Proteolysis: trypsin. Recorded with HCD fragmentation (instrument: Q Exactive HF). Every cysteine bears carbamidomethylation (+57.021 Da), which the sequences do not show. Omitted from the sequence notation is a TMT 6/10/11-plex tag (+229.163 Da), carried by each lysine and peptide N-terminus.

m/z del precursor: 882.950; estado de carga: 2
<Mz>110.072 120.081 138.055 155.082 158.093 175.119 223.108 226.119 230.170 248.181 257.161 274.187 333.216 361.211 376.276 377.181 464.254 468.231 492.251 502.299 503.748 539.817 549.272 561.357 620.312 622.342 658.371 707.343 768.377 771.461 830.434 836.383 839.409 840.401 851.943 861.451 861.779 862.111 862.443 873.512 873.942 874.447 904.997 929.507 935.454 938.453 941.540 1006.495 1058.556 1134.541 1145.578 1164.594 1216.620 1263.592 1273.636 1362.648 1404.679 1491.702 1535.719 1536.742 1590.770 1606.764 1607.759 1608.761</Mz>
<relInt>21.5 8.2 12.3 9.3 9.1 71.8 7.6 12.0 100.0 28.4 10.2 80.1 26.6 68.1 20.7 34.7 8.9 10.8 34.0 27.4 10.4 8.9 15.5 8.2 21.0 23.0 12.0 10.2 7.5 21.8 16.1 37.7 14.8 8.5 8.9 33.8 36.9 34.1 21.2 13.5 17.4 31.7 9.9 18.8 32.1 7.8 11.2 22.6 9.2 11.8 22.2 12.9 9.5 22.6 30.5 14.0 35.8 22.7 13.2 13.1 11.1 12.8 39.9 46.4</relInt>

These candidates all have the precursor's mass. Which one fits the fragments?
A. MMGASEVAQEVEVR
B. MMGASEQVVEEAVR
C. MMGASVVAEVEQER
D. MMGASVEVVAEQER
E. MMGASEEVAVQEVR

A (MMGASEVAQEVEVR). For the b and y ions, the match counts are 23 for A, 16 for B, 12 for C, 14 for D and 17 for E.

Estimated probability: 99%
Identified fragments: y1-NH3 = 158.093, y1 = 175.119, whole tag = 230.170, y2-NH3 = 257.161, y2 = 274.187, a1 = 333.216, b1 = 361.211, a2 = 464.254, b2 = 492.251, y4 = 502.299, b3 = 549.272, b4 = 620.312, b5 = 707.343, y7 = 830.434, b6 = 836.383, parent-H2O^2 = 873.942, parent-H2O^2 isotope = 874.447, y8 = 929.507, b7 = 935.454, b8 = 1006.495, y9 = 1058.556, b9 = 1134.541, y10 = 1145.578, y11 = 1216.620, b10 = 1263.592, y12 = 1273.636, b11 = 1362.648, y13 = 1404.679, b12 = 1491.702, b13 = 1590.770